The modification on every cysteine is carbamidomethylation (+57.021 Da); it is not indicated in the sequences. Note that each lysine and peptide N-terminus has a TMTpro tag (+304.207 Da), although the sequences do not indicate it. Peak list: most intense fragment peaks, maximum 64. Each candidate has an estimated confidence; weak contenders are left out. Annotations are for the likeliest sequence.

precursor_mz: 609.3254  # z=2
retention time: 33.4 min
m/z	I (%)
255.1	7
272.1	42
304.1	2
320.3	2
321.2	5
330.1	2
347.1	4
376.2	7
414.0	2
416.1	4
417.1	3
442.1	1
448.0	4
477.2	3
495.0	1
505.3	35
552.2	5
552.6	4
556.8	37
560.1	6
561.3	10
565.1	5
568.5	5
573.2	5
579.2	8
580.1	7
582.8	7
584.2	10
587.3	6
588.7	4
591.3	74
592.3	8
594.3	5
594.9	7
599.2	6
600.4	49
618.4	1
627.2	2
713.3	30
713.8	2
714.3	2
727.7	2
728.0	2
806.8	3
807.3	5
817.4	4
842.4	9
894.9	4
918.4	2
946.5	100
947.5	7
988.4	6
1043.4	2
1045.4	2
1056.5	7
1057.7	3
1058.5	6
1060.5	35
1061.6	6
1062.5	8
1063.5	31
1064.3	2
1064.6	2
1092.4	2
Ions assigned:
255.1: y2-17
272.1: y2
376.2: b1
477.2: a2
505.3: b2
584.2: b3-18
599.2: y6-17
600.4: prec-18^2
713.3: y7
817.4: b6
842.4: y8
946.5: b7
947.5: b7 M+1
Peptide candidates:
* AEPGSAEPR, confident, 98%
Modified residues: only the fixed ones
Calculated mass: 1216.6373 Da
Mass error: -0.8 ppm
Order not fixed by the main ion series: P3-A6, P8-R9

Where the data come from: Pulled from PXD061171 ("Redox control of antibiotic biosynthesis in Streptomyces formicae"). Sampled organism(s): Streptomyces formicae. Recorded for this sample: material: whole-cell biomass; medium: SFM agar; time: 5 days growth. Cleavage enzyme: trypsin. Run on Orbitrap Eclipse, fragmented with CID. MS2 resolution: low (0.5 m/z tolerance).